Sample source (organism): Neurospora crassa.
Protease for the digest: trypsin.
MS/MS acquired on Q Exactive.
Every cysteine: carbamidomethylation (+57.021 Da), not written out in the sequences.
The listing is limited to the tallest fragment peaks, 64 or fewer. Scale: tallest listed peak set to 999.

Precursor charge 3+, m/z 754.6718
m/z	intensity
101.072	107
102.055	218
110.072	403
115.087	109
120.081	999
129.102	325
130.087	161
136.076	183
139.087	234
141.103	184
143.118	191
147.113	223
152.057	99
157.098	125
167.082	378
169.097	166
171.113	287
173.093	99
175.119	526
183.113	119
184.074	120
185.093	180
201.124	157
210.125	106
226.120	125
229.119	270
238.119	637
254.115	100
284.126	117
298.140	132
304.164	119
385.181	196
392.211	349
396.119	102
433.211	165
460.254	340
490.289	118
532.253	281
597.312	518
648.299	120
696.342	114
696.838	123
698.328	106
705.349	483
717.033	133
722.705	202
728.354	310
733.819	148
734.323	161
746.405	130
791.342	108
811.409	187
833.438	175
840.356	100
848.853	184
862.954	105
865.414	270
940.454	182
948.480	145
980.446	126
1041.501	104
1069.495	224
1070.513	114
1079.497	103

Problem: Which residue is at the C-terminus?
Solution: Lysine, i.e. K.

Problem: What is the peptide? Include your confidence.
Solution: [Acetyl]-ADRFPS[Phospho]LEEFDSGAQTEIK (confidence 99%)

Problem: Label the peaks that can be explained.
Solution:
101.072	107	Q immonium
102.055	218	E immonium
110.072	403	none
115.087	109	none
120.081	999	F immonium
129.102	325	y_1-H2O
130.087	161	y_1-NH3
136.076	183	none
139.087	234	none
141.103	184	none
143.118	191	none
147.113	223	y_1
152.057	99	none
157.098	125	none
167.082	378	none
169.097	166	none
171.113	287	none
173.093	99	none
175.119	526	none
183.113	119	none
184.074	120	none
185.093	180	none
201.124	157	none
210.125	106	none
226.120	125	none
229.119	270	none
238.119	637	none
254.115	100	none
284.126	117	none
298.140	132	none
304.164	119	none
385.181	196	b_3
392.211	349	none
396.119	102	none
433.211	165	none
460.254	340	none
490.289	118	y_4
532.253	281	b_4
597.312	518	none
648.299	120	none
696.342	114	none
696.838	123	none
698.328	106	b_6-H3PO4
705.349	483	none
717.033	133	none
722.705	202	none
728.354	310	none
733.819	148	none
734.323	161	none
746.405	130	y_7
791.342	108	none
811.409	187	b_7-H3PO4
833.438	175	y_8
840.356	100	none
848.853	184	none
862.954	105	none
865.414	270	none
940.454	182	b_8-H3PO4
948.480	145	none
980.446	126	none
1041.501	104	none
1069.495	224	b_9-H3PO4
1070.513	114	none
1079.497	103	none

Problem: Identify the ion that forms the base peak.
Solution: What appears at m/z 120.081 is F immonium, namely the immonium ion of phenylalanine.